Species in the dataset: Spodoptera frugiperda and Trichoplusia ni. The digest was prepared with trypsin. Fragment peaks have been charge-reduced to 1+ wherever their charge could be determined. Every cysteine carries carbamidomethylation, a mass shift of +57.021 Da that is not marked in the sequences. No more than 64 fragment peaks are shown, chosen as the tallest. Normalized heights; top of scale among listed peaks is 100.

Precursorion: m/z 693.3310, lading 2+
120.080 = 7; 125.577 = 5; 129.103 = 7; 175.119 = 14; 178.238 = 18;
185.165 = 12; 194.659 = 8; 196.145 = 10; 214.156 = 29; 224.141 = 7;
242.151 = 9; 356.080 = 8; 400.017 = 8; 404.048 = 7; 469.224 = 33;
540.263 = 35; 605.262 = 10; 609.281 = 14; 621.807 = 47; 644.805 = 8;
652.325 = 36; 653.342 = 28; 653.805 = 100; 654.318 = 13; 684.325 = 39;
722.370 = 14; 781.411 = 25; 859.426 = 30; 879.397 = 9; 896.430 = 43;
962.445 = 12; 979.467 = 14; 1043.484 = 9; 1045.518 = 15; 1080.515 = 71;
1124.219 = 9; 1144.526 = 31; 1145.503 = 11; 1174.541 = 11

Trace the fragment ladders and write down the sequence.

The precursor is at m/z 693.3310, its charge is 2+, and its neutral mass is 1384.647 Da.

y ions: C-terminus first, starting mass water plus a proton (19.018):
y1 175.119: +156.101 = R
y3 469.224: +294.105 = a gap, perhaps F + M(+15.99), or M + Y
y4 540.263: +71.039 = A
y5 653.342: +113.079 = L/I
y6 781.411: +128.069 = Q
y7 896.430: +115.019 = D
y8 1043.484: +147.054 = M(+15.99)
y9 1144.526: +101.042 = T
Taking the last y ion from MH+ leaves 241.13 = a gap, perhaps L/I + Q

From a start of one proton (1.007), the b ions read from the N-terminal end:
b2 242.151: +241.144 = a gap, perhaps L/I + Q
b 605.262: +363.111 = a gap, not read here
b 1080.515: +475.253 = a gap, not read here
Final b -> MH+ less water: 287.13 = a gap, perhaps M + R, or T + W

Joining the ladders at b 1080.515 and y 469.224: 163.08 = Y
Joining the ladders at b 1080.515 and y 175.119: 131.03 = M

From these steps alone: [gap 241.144]TM[Oxidation]DQLAYMR. L = Leu or Ile.

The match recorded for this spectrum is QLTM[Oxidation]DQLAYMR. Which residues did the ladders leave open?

241.144 = QL (calculated 241.143)
Total: 1384.648 Da calculated, 1384.647 Da from the precursor.

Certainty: 0.99
Annotated peaks: {"y1": 175.119, "a2": 214.156, "b2-H2O": 224.141, "b2": 242.151, "y3": 469.224, "y4": 540.263, "b5": 605.262, "y5": 653.342, "precursor-H2O²⁺": 684.325, "y6": 781.411, "y7-NH3": 879.397, "y7": 896.430, "y8-CH4SO": 979.467, "y8": 1043.484, "b9": 1080.515, "y9": 1144.526}